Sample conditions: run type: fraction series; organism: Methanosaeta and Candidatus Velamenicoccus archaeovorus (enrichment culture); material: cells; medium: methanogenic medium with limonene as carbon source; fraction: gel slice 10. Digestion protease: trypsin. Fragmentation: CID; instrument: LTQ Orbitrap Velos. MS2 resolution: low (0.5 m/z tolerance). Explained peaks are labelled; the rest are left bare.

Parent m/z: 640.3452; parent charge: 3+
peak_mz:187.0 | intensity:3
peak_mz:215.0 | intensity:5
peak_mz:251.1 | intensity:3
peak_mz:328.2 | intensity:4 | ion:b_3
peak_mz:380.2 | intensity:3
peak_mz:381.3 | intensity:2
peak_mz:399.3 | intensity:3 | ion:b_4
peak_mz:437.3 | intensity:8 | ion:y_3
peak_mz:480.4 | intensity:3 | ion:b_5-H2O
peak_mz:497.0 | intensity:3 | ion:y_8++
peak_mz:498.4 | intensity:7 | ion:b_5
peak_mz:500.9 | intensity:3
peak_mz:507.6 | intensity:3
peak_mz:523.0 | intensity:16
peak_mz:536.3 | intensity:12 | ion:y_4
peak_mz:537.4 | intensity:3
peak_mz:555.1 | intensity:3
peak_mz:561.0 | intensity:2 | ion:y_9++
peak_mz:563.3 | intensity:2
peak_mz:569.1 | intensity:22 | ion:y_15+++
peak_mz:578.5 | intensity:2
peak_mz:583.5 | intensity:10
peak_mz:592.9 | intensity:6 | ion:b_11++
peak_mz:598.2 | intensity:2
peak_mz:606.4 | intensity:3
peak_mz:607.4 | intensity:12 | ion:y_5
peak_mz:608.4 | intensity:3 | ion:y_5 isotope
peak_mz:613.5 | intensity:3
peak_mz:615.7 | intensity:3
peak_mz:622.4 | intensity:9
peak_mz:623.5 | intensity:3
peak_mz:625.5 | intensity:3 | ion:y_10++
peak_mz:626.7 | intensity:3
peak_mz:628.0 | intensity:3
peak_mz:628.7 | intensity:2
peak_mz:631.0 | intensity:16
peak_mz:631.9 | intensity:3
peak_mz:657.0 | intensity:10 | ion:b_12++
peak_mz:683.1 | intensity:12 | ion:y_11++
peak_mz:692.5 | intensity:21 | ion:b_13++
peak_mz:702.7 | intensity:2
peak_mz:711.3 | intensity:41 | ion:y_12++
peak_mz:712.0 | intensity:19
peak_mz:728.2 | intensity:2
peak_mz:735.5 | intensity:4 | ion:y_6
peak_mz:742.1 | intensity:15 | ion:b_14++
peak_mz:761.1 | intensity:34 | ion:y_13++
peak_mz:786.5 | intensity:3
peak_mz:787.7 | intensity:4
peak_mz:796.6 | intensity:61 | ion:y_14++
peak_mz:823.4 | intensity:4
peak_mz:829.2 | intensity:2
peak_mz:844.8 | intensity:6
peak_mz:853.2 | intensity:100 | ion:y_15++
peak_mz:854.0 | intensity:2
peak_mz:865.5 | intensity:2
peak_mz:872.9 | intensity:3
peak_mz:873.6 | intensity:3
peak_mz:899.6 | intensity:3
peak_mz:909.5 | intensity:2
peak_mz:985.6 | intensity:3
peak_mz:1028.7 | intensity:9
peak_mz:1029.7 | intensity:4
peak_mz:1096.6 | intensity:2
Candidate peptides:
1. TLIAVGDEQKEQAVYVR [99%]
Modified residues: none
Monoisotopic mass: 1918.0160 Da
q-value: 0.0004
Neutral mass: 1918.014 Da